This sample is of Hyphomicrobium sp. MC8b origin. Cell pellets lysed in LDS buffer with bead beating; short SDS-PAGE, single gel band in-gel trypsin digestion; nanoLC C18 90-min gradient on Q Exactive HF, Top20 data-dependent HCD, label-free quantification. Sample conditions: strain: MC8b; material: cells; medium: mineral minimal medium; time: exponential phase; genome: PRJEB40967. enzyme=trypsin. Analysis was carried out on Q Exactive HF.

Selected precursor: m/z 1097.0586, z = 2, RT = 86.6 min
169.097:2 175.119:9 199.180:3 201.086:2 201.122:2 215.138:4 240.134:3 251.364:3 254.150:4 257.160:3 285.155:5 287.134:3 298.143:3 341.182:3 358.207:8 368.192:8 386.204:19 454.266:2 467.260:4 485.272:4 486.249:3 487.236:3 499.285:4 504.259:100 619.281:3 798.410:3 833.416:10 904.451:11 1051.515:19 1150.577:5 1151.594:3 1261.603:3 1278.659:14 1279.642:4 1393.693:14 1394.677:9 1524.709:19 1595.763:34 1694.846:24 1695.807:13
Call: ITGAGVVAMDQVFATLDPTMR (0.99)
Calculated monoisotopic mass: 2192.0970 Da; Share of listed intensity explained: 74%; Bonds covered: 13 of 20; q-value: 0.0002; Precursor neutral mass: 2192.103 Da; Stretches of unproven order: I1-T2, G3-V6, T15-L16, P18-M20
Fragment ions:
175.119  y1+ +R
504.259  y4+ +PTM
619.281  y5+ +D
833.416  y7+ +TL
904.451  y8+ +A
1051.515  y9+ +F
1150.577  y10+ +V
1278.659  y11+ +Q
1393.693  y12+ +D
1524.709  y13+ +M
1595.763  y14+ +A
1694.846  y15+ +V
215.138  b2+ +IT
499.285  b6+
486.249  y4-H2O+
487.236  y4-NH3+
1261.603  y11-NH3+
254.150  b3-H2O+
285.155  internal GAGV
287.134  internal TGAG